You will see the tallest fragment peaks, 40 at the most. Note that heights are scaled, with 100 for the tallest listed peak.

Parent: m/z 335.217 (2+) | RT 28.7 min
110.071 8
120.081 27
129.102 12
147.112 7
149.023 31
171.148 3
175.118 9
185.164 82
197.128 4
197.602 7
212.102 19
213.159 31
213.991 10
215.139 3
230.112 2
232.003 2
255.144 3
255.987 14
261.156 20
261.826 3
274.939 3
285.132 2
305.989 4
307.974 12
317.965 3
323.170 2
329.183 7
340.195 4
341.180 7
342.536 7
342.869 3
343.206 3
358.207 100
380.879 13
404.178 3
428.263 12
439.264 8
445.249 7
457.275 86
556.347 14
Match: LVVPNK (99%)
PTMs: none; Formula: C31H56N8O8; Bonds covered: 5 of 5; Order not shown by the fragments: none
Matched peaks:
mz,ion
358.207,y3
457.275,y4
185.164,a2
213.159,b2
261.156,y2
212.102,int(PN)
556.347,y5
129.102,y1-H2O
439.264,y4-H2O
341.180,y3-NH3
147.112,y1
197.128,int(VP)
340.195,y3-H2O

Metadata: Sample species: Homo sapiens. The enzyme used for digestion was trypsin. The experiment used HCD for fragmentation.